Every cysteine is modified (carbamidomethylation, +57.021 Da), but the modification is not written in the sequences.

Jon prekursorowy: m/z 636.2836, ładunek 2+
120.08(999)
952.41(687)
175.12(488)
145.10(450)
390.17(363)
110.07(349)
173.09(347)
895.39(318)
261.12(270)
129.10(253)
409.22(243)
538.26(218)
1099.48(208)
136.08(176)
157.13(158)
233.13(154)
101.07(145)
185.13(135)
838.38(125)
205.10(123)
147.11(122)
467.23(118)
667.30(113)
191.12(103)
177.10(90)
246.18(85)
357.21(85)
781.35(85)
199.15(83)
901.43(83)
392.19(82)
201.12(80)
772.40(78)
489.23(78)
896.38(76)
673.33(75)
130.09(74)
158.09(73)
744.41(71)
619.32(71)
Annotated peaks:
mz,ion
120.08,imm(F)
952.41,y9
175.12,y1
145.10,a2
173.09,b2
895.39,y8
538.26,y4
1099.48,y10
136.08,imm(Y)
838.38,y7
205.10,int(FG)
467.23,y3
667.30,y5
177.10,int(FG-CO)
781.35,y6
158.09,y1-NH3
Candidate peptides:
#1 TAFGGGNEAYER (99%)
Calculated monoisotopic mass: 1270.5578 Da
Mass error: -4.1 ppm
Bond coverage: 9 of 11
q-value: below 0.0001

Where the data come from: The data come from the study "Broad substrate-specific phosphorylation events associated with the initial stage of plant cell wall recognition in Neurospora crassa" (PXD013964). Taxon: Neurospora crassa. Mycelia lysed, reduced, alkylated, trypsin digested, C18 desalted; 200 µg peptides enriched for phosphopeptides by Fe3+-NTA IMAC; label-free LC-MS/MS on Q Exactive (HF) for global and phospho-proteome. Sample details: strain: FGSC 2489; genotype: wild type; medium: Vogel's salts, pre-grown on 2% sucrose; treatment: D-xylose; dose: 2 mM; time: 2 minute. Protease for the digest: trypsin.